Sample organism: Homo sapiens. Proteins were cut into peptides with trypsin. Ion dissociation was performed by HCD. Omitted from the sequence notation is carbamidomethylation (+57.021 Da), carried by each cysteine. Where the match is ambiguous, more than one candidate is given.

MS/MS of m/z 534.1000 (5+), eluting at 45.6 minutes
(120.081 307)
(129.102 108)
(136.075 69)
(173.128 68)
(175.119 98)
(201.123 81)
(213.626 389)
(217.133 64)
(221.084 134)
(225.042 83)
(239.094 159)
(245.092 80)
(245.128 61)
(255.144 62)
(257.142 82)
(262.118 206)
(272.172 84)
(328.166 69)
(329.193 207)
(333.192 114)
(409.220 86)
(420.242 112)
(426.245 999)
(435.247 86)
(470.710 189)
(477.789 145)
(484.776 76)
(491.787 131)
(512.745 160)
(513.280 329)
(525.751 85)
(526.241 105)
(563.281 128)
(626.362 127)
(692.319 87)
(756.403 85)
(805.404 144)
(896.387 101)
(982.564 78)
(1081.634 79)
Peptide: NRKEVELIVQEKPFTVEISPGPR isolated at M+1
Probability: 0.90
Formula: C119H197N33O36
Theoretical neutral mass: 2664.4599 Da
Intensity explained: 60%
Bonds covered: 10 of 22
Source protein: Vascular cell adhesion protein 1 (VCAM1, P19320)
Protein positions: 300-322
Observed mass: 2665.464 Da (M+1 peak)
Fragment ions: 426.245 y4+, 213.626 y4++, 513.280 y5+, 120.081 immonium F, 329.193 y3+, 491.787 b8++, 626.362 y6+, 175.119 y1+, 435.247 b7++, 409.220 y4-NH3+, 756.403 b6+, 272.172 y2+, 257.142 y5++, 201.123 internal-TV, 1081.634 b9+, 982.564 b8+, 173.128 internal-TV-CO, 217.133 internal-PF-CO, 255.144 y2-NH3+, 245.128 internal-PF